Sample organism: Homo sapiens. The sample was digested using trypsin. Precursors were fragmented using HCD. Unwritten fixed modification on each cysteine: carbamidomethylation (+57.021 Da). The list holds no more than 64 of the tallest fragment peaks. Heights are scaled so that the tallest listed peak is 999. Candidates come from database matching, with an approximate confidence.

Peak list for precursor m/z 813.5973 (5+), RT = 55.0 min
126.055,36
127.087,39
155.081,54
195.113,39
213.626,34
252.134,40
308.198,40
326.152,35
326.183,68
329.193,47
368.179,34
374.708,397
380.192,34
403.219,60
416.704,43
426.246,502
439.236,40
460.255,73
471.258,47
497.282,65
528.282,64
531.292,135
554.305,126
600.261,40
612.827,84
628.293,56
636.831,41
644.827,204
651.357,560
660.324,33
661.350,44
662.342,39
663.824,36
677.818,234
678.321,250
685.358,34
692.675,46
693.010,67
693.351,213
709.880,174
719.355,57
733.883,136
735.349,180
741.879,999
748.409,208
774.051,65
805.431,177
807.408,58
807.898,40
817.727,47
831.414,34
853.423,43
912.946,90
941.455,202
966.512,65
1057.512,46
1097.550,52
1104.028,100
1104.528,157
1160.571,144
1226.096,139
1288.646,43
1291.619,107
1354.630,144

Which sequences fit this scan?
- SHHTHPSYGPPGVPPLYGPPMLMMPPPPAAM[+15.9949]GPPGAPPGR, probability 0.99

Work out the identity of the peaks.
internal-GP-CO: 127.087
internal-GP: 155.081
internal-PP: 195.113
y4++: 213.626
internal-GPP: 252.134
internal-PPL: 308.198
internal-PPM: 326.152
y7++: 326.183
y3: 329.193
y8++: 374.708
y9++: 403.219
y4: 426.246
internal-PPML: 439.236
internal-PPPPA: 460.255
internal-PPLY: 471.258
y5: 497.282
internal-PPLYG: 528.282
internal-PPPPAA: 531.292
y6: 554.305
b5: 600.261
y14-CH4SO++: 612.827
y14++: 644.827
y7: 651.357
b19+++: 660.324
y15-CH4SO++: 661.350
b13++: 677.818
b13++ M+1: 678.321
b20+++: 692.675
b20+++ M+1: 693.010
y15++: 693.351
y16-CH4SO++: 709.880
y16++: 741.879
y8: 748.409
b22+++: 774.051
y9: 805.431
b23+++: 817.727
b16++: 831.414
b17++: 912.946
b18++: 941.455
b21++: 1104.028
b21++ M+1: 1104.528
b22++: 1160.571
b23++: 1226.096
y14: 1288.646
b24++: 1291.619
b13: 1354.630

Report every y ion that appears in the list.
y3, y4, y5, y6, y7, y8, y9, y14, y15 and y16.

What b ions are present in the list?
b5, b13, b16, b17, b18, b19, b20, b21, b22, b23 and b24.

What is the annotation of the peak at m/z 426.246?
Ion: y4. m/z: 426.246. Corresponds to the last 4 residues (PPGR), charge 1+.

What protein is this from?
Segment polarity protein dishevelled homolog DVL-3 (DVL3, Q92997), residues 646 to 685.